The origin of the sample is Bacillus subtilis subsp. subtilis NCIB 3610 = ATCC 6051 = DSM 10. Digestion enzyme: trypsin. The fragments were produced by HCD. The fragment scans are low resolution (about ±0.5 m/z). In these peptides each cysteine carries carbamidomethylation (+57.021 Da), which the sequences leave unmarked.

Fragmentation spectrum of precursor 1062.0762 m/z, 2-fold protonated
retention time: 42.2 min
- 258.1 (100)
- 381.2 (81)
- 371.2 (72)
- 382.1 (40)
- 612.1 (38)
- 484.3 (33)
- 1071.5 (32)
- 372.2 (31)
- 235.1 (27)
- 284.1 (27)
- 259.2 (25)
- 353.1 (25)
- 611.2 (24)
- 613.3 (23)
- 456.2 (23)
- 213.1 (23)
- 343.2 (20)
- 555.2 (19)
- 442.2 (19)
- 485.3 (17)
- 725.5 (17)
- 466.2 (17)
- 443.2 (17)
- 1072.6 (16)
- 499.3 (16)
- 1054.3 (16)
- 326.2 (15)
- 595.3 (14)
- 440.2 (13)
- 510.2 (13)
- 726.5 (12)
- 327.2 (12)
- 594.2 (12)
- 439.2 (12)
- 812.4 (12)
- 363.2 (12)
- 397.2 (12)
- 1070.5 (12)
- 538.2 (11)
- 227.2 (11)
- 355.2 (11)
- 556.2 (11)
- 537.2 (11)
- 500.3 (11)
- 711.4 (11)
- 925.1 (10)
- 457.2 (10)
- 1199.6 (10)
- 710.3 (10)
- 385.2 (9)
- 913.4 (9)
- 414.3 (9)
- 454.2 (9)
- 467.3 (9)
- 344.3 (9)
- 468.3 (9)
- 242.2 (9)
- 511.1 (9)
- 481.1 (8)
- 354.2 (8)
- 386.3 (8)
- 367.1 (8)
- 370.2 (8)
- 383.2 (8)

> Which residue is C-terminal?
Lysine (K)

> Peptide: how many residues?
Residue count: 21.

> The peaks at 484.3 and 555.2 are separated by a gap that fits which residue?
The step is 70.9; alanine (A) has residue mass 71.0 and matches it.

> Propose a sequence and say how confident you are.
SAVLLAGLQAEGTTTVTEPHK
Confidence: 0.99

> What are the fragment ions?
258.1 = b3, 284.1 = y2, 343.2 = a4, 353.1 = b4-18, 354.2 = b4-18 13C, 363.2 = y3-18, 371.2 = b4, 381.2 = y3, 456.2 = a5, 466.2 = b5-18, 484.3 = b5, 510.2 = y4, 555.2 = b6, 594.2 = y5-17 or b7-18, 611.2 = y5, 612.1 = b7, 710.3 = y6, 725.5 = b8, 1070.5 = y10, 1199.6 = y11

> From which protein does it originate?
3-phosphoshikimate 1-carboxyvinyltransferase (aroA, P20691), residues 169 to 189.